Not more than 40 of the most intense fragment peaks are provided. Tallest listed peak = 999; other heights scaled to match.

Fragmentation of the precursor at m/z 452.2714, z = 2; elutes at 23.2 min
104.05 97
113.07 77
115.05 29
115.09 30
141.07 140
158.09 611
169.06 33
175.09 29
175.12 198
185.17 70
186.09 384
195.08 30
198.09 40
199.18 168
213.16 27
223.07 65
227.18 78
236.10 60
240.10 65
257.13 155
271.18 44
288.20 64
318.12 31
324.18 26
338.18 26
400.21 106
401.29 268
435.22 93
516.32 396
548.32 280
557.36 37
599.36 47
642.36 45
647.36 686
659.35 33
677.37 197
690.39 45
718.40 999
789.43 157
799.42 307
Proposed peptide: ILEPLYR
Confidence: 90%
Alternatives: nothing close
Modified residues: none | Formula: C43H70N10O11 | Calculated monoisotopic mass: 902.5226 Da | Error: +6.3 ppm | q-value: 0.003 | Protein: Glutamate--cysteine ligase (C3Y92_10885, A0A4P6I1N4) | Residues: 225-231
Identified fragments: y1-NH3 158.09, y4 548.32, y1 175.12, y5 677.37, a2 199.18, b2 227.18, y5-H2O 659.35, y2 338.18
Likely co-fragmented peptide: NAAMDILR, charge 2, m/z 452.24; its peaks: b2 186.09, b3 257.13, y2 288.20, y3 401.29, y4 516.32, y5 647.36, y6 718.40, y7 789.43

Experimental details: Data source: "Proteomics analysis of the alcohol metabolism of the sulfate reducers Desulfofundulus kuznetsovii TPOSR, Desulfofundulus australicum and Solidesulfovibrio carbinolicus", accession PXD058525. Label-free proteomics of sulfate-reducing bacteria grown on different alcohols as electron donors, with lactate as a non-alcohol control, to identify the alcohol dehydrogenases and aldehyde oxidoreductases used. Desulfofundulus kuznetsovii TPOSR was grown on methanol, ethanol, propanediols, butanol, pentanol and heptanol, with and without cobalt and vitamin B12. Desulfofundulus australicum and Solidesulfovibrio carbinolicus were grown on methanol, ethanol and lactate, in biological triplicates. For digestion, trypsin was used. Instrument and fragmentation method: Orbitrap Exploris 480, HCD.